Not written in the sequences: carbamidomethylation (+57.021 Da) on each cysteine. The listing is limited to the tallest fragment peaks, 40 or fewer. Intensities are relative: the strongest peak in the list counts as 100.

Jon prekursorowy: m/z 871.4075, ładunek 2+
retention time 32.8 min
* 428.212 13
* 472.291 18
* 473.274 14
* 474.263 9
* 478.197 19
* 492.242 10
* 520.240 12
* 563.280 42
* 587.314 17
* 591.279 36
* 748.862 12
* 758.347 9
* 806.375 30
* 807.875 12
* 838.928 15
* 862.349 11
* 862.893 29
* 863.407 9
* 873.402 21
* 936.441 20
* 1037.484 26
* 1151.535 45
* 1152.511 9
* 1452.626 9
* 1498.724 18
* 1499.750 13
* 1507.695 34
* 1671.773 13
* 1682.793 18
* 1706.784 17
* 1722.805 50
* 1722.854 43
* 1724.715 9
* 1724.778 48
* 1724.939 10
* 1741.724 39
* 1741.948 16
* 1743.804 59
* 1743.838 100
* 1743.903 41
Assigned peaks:
  472.291 y4
  478.197 b5
  563.280 a6
  587.314 y5
  591.279 b6
  806.375 b8
  862.893 parent-NH3^2
  936.441 y8
  1037.484 y9
  1151.535 y10
  1452.626 b14-H2O
  1507.695 y14
Proposed sequence: AYADGINTGEYN[+0.9840]TVPR, probability 85%
Calculated monoisotopic mass: 1740.7955 Da
Cleavages seen: 7 of 15
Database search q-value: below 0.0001

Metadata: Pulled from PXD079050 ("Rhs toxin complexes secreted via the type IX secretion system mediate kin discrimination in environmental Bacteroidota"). Taxon: Chryseobacterium nematophagum. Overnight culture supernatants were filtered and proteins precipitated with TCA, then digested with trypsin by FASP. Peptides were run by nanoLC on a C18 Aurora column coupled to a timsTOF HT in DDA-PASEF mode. The digestion used trypsin. MS used: timsTOF HT.